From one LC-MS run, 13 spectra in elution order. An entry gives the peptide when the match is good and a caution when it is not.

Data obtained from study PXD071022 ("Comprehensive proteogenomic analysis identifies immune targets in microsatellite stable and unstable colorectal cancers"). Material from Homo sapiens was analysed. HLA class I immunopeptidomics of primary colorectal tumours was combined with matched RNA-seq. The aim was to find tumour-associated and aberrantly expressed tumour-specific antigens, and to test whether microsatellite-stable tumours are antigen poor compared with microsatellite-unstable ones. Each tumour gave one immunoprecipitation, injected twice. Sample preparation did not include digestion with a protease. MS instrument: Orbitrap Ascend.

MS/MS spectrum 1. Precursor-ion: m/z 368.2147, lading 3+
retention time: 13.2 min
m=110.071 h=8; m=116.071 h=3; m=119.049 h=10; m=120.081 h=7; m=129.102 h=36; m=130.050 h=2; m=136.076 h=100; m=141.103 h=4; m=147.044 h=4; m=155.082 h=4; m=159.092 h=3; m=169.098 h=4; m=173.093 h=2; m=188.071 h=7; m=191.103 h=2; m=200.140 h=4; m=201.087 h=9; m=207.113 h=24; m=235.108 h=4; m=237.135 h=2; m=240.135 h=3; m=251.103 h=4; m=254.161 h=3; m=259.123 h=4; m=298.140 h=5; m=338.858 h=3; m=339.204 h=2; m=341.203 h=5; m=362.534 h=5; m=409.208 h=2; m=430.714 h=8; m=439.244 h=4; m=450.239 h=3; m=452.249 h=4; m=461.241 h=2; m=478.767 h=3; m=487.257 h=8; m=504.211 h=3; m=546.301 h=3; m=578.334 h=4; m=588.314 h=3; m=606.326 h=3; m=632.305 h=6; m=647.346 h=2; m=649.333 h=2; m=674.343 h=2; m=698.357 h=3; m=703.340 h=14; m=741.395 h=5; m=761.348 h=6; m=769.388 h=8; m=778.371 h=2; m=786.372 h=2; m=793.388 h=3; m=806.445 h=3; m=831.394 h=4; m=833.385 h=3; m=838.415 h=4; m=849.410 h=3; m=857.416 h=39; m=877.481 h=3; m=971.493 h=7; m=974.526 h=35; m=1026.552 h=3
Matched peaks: 191.103 [y2+ +TA], 450.239 [y4+ +KM], 578.334 [y5+ +K], 339.204 [y6++ +V], 806.445 [y7+ +E], 877.481 [y8+ +A], 439.244 [y8++], 974.526 [y9+ +P], 173.093 [y2-H2O+], 478.767 [y9-H2O++], 409.208 [b4-NH3+]
Peptide matches:
1) KPAEVKKMTA (90%)

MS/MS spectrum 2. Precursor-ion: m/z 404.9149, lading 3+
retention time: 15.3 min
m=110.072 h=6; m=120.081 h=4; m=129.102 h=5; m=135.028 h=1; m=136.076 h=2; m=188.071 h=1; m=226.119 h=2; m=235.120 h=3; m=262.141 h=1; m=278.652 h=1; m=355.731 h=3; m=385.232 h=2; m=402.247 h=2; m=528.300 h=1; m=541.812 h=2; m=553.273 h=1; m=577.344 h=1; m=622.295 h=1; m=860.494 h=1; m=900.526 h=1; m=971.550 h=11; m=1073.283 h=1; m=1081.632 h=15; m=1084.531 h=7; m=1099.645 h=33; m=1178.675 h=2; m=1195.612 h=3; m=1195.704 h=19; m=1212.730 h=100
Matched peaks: 900.526 [y7+], 278.652 [b4++], 1081.632 [b8+], 385.232 [y6-NH3++], 1212.730 [parent+]
Peptide matches:
1) RRNEQIRKL (90%)

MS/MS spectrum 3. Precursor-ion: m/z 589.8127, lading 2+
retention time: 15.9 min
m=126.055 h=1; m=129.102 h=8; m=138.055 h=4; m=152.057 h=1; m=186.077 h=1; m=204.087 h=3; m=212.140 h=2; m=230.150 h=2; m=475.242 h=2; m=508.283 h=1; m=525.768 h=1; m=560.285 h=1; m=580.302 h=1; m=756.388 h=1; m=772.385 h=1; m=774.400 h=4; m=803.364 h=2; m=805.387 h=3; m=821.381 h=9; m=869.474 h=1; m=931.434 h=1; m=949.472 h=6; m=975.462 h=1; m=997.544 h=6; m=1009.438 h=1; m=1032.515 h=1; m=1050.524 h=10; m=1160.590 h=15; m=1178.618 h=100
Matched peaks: 821.381 [y6+], 949.472 [y7+ +K], 475.242 [y7++], 1050.524 [y8+ +T], 525.768 [y8++], 230.150 [b2+ +KT], 997.544 [b8+], 803.364 [y6-H2O+], 1032.515 [y8-H2O+], 212.140 [b2-H2O+], 1178.618 [parent+]
Peptide matches:
1) KTKPREEQY (99%)

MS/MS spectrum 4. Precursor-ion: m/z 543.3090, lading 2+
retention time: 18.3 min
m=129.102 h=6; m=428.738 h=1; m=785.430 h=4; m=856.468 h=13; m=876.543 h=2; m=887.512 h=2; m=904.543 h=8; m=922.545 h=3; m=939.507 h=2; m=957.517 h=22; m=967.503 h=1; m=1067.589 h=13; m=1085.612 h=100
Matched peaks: 785.430 [y6+], 856.468 [y7+ +A], 428.738 [y7++], 957.517 [y8+ +T], 904.543 [b8+], 939.507 [y8-H2O+], 887.512 [b8-NH3+], 876.543 [a8+], 1085.612 [parent+]
Peptide matches:
1) KTAGKRYVY (99%)

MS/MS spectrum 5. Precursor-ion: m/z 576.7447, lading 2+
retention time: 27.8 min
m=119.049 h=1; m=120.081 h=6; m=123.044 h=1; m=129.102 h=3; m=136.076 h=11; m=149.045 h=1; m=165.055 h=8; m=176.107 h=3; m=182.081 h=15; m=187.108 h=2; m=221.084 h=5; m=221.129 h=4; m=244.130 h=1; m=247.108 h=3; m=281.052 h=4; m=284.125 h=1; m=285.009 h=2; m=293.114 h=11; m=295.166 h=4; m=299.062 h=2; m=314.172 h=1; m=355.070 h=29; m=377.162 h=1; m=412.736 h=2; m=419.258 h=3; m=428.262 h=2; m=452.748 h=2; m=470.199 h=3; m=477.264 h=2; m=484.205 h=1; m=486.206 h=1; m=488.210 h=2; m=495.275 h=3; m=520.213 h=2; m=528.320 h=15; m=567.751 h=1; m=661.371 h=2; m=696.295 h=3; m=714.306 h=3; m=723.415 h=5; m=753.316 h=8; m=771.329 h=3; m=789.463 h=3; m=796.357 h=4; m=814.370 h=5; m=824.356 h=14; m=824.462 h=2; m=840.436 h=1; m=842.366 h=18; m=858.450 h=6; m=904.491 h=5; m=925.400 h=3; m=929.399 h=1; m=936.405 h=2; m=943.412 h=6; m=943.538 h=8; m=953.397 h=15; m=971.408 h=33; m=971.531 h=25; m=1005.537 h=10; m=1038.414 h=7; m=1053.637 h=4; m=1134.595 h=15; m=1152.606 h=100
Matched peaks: 182.081 [y1+ +Y], 936.405 [y8+], 488.210 [b4+], 714.306 [b6+ +PE], 771.329 [b7+ +G], 842.366 [b8+ +A], 971.408 [b9+ +E], 486.206 [b9++], 293.114 [y2-H2O+], 470.199 [b4-H2O+], 696.295 [b6-H2O+], 753.316 [b7-H2O+], 377.162 [b7-H2O++], 824.356 [b8-H2O+], 953.397 [b9-H2O+], 814.370 [a8+], 943.412 [a9+], 284.125 [internal-PEG], 484.205 [internal-PEGAE], 136.076 [immonium Y]
Peptide matches:
1) ESDRPEGAEY (99%)
Likely interfering peptide: FTDKKTHLY [z=2] - 295.166 [y2+], 661.371 [y5+], 789.463 [y6+], 858.450 [b7+], 904.491 [y7+], 971.531 [b8+], 1005.537 [y8+]

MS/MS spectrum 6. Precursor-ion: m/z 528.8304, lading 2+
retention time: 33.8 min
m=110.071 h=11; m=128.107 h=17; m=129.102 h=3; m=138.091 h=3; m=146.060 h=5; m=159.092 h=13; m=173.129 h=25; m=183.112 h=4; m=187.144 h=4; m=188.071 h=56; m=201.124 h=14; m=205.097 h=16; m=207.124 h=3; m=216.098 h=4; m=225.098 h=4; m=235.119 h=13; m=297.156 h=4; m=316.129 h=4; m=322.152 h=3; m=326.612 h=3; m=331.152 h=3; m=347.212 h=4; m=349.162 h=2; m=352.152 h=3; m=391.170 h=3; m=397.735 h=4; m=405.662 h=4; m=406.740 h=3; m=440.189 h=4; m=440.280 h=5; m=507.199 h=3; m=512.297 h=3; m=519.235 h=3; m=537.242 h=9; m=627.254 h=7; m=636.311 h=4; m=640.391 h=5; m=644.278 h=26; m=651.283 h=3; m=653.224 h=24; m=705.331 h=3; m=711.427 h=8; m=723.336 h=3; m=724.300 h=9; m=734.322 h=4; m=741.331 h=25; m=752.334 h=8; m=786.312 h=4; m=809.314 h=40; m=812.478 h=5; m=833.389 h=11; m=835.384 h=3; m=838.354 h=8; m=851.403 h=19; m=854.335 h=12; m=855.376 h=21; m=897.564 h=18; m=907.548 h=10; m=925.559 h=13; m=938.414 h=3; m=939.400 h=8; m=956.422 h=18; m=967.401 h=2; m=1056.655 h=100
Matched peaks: 512.297 [b4+], 640.391 [b5+ +K], 711.427 [b6+ +A], 812.478 [b7+ +T], 406.740 [b7++], 925.559 [b8+ +I], 347.212 [b6-H2O++], 397.735 [b7-H2O++], 907.548 [b8-H2O+], 897.564 [a8+], 1056.655 [parent+]
Peptide matches:
1) IRNQKATIL (90%)

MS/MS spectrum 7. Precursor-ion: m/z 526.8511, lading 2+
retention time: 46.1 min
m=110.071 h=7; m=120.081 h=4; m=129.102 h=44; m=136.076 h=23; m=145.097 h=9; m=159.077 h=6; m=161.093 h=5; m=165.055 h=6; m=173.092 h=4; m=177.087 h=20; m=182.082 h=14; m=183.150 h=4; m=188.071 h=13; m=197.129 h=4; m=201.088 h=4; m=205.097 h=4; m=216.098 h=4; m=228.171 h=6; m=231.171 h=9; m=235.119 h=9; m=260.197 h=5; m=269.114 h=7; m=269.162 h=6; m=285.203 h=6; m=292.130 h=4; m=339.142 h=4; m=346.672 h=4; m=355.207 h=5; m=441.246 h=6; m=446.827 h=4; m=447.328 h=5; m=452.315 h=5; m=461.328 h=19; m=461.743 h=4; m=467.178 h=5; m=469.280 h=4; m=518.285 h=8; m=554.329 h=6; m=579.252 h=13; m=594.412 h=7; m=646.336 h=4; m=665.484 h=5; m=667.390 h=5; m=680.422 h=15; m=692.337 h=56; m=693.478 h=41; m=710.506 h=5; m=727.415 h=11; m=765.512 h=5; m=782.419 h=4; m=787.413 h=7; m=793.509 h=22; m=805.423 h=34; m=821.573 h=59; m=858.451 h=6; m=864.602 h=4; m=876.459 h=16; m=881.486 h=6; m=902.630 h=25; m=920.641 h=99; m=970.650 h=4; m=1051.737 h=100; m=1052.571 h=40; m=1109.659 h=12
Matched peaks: 260.197 [y2+ +KL], 285.203 [b2+ +KR], 680.422 [b6+], 793.509 [b7+ +L], 765.512 [a7+]
Peptide matches:
1) KRPNAILKL (80%)
Likely interfering peptide: KRPVIVKVL [z=2] - 231.171 [y2+], 594.412 [b5+], 693.478 [b6+], 821.573 [b7+], 920.641 [b8+]

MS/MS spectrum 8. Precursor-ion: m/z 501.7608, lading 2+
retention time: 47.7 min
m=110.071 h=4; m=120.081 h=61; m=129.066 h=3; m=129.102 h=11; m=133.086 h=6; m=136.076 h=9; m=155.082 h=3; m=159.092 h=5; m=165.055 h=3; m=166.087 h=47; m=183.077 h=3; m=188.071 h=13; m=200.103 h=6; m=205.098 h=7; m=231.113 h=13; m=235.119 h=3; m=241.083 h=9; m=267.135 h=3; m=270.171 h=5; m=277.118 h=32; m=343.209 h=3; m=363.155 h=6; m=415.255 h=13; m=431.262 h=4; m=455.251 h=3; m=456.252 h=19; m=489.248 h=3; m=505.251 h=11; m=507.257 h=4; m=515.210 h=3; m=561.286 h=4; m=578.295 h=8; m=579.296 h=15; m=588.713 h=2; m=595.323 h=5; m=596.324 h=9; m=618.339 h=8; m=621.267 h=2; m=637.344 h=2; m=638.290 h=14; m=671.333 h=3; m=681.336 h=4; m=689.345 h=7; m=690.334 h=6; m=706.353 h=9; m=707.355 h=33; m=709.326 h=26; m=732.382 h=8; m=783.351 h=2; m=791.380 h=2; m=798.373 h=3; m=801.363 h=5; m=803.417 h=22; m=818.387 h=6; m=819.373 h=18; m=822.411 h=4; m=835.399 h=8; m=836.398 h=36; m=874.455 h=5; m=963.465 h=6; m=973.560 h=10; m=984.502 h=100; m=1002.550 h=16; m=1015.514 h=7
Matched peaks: 205.098 [y1+ +W], 505.251 [y4+ +RSG], 618.339 [y5+ +I], 732.382 [y6+ +N], 803.417 [y7+ +A], 874.455 [y8+ +A], 200.103 [b2+ +QA], 183.077 [b2-NH3+], 637.344 [b6-NH3+], 159.092 [immonium W]
Peptide matches:
1) QAANIRSGW (90%)
Likely interfering peptide: KSFGSAQEF [z=2] - 166.087 [y1+], 507.257 [b5+], 578.295 [b6+], 706.353 [b7+], 835.399 [b8+]

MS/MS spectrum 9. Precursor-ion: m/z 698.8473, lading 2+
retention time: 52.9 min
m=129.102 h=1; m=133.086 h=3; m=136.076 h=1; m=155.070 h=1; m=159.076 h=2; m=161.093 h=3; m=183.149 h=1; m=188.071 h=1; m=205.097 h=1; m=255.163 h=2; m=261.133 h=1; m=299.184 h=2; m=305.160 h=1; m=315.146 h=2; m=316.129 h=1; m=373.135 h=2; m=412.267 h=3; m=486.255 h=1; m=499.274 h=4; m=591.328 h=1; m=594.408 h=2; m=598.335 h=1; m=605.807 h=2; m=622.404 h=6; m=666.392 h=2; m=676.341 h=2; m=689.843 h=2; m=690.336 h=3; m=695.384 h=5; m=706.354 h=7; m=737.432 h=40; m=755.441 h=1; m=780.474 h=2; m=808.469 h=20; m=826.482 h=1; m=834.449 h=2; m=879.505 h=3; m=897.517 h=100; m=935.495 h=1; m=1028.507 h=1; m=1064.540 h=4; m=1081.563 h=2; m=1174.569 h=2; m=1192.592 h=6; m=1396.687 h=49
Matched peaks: 205.097 [y1+ +W], 159.076 [b2+ +AS], 591.328 [b5+ +RYL], 706.354 [b6+ +D], 834.449 [b7+ +K], 935.495 [b8+ +T], 1064.540 [b9+ +E], 1192.592 [b10+ +Q], 315.146 [y2-H2O+], 316.129 [y2-NH3+], 689.843 [parent-H2O++], 690.336 [parent-NH3++], 1396.687 [parent+], 136.076 [immonium Y]
Peptide matches:
1) ASRYLDKTEQW (90%)

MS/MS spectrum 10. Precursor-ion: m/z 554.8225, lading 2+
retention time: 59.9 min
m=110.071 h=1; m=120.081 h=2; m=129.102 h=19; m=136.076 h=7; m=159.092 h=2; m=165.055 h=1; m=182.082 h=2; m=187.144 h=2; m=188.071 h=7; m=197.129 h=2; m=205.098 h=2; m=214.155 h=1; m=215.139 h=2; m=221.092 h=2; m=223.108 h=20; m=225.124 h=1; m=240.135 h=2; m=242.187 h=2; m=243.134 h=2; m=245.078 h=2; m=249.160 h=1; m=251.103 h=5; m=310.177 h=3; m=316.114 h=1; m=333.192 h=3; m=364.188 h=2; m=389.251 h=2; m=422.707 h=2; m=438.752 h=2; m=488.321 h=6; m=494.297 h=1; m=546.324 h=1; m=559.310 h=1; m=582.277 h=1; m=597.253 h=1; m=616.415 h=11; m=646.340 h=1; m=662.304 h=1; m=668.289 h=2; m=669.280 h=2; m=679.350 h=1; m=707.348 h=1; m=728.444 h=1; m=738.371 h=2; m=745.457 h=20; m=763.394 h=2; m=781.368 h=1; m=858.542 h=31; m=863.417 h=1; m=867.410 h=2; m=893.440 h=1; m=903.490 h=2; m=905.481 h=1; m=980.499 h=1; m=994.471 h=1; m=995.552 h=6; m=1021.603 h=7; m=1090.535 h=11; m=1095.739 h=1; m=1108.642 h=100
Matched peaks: 389.251 [y3+ +RTL], 488.321 [y4+ +V], 616.415 [y5+ +K], 745.457 [y6+ +E], 858.542 [y7+ +L], 1021.603 [y8+ +Y], 251.103 [b2+ +SY], 364.188 [b3+ +L], 438.752 [b7++], 215.139 [y2-H2O+], 223.108 [a2+], 1108.642 [parent+], 136.076 [immonium Y]
Peptide matches:
1) SYLEKVRTL (99%)
Likely interfering peptide: QLEDEALKY [z=2] - 182.082 [y1+], 310.177 [y2+], 494.297 [y4+], 738.371 [y6+], 867.410 [y7+], 980.499 [y8+]

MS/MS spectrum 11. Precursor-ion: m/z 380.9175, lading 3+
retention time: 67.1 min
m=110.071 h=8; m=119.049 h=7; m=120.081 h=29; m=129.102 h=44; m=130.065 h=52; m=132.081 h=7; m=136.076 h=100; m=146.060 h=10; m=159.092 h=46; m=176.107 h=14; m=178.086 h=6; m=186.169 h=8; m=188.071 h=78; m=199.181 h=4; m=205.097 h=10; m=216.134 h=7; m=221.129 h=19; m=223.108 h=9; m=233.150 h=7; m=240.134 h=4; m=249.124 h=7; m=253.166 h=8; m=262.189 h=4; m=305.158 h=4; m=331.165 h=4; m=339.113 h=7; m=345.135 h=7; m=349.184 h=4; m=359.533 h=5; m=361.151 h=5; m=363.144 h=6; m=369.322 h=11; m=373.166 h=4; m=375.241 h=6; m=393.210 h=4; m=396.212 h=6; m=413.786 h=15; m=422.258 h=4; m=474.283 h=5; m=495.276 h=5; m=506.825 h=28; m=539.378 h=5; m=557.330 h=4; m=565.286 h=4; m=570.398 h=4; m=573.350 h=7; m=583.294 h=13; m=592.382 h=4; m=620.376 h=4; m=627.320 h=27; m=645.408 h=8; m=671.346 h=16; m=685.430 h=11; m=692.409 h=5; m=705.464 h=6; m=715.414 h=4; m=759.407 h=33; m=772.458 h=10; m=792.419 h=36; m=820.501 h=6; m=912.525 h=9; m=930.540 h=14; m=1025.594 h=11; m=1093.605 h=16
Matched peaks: 205.097 [y1+ +W], 474.283 [y3+ +IR], 573.350 [y4+ +V], 506.825 [y8++], 375.241 [parent-NH3+++], 159.092 [immonium W]
Peptide matches:
1) KARVIVIRW (90%)

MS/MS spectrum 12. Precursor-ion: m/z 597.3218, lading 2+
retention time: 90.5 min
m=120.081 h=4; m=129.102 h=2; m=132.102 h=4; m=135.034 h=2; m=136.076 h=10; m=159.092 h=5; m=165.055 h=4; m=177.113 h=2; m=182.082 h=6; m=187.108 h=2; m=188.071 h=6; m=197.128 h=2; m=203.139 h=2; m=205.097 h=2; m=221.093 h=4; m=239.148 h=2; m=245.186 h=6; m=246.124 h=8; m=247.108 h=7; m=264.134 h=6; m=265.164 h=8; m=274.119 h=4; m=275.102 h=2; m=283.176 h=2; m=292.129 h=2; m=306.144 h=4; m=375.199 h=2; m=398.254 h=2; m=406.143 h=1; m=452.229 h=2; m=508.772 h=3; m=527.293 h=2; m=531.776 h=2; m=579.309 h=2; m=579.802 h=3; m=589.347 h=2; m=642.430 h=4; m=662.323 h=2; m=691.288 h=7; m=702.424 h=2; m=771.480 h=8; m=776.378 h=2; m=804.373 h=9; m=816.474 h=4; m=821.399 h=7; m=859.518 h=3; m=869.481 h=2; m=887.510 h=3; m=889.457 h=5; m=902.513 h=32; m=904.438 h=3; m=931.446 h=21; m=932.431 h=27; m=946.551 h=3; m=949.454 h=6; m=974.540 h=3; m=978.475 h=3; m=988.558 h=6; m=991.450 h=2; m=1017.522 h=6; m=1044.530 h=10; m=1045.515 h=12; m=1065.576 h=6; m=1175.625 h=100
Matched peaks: 132.102 [y1+ +L], 245.186 [y2+ +L], 642.430 [y5+ +RLQ], 771.480 [y6+ +E], 902.513 [y7+ +M], 1065.576 [y8+ +Y], 292.129 [b2+ +QY], 821.399 [b6+], 949.454 [b7+ +Q], 531.776 [b8++ +L], 274.119 [b2-H2O+], 275.102 [b2-NH3+], 406.143 [b3-NH3+], 691.288 [b5-NH3+], 804.373 [b6-NH3+], 931.446 [b7-H2O+], 932.431 [b7-NH3+], 1044.530 [b8-H2O+], 1045.515 [b8-NH3+], 264.134 [a2+], 398.254 [internal-RLQ], 527.293 [internal-ERLQ], 136.076 [immonium Y]
Peptide matches:
1) QYMERLQLL (99%)

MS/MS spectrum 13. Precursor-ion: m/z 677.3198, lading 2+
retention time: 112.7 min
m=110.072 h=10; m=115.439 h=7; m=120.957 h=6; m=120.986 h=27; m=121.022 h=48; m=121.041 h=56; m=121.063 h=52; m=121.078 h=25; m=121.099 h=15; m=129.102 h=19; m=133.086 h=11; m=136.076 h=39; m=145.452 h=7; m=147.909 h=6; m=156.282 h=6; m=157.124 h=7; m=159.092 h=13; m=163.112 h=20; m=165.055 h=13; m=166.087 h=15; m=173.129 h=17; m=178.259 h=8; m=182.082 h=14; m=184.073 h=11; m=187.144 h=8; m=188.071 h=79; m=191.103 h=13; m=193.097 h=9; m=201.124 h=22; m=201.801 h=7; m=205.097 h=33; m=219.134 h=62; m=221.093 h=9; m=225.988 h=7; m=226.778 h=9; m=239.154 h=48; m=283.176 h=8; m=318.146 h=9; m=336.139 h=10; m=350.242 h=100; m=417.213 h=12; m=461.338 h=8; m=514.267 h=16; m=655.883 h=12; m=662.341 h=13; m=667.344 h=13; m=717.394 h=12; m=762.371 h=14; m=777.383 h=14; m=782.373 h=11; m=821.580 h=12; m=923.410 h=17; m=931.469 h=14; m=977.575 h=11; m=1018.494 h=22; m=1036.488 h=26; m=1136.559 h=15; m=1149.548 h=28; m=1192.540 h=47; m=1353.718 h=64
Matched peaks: 205.097 [y1+ +W], 336.139 [y2+ +M], 662.341 [b5+], 931.469 [b8+ +TPA], 1018.494 [b9+ +S], 1149.548 [b10+ +M], 159.092 [immonium W]
Peptide matches:
1) KAFWETPASMW (90%)